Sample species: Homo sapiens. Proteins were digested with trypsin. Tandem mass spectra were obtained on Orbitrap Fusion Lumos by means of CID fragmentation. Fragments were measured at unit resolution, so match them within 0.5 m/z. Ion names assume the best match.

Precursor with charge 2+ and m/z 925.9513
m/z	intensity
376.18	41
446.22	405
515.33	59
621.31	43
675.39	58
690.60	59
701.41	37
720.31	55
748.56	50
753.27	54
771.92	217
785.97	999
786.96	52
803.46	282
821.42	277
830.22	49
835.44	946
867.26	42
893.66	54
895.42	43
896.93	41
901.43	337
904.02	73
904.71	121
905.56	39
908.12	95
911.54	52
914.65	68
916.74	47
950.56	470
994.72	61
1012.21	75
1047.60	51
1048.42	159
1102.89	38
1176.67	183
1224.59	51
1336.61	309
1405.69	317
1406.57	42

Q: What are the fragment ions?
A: b11 2+ = 785.97, b12 2+ = 835.44, b6 = 950.56, b2 = 446.22, y7 = 901.43, y11 = 1405.69, b9 = 1336.61, b5 = 803.46, b8 = 1176.67, y8 = 1048.42, b4 = 690.60, y5 = 675.39, b7 = 1047.60, y11 M+1 = 1406.57

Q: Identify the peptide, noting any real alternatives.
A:
1) [TMT6plex]-TDPFIFPEC[Carbamidomethyl]PHVY, probability 99%

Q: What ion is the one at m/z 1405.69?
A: That peak, m/z 1405.69, is y11: the last 11 residues (PFIFPECPHVY), charge 1+.

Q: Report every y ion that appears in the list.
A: y5, y7, y8 and y11.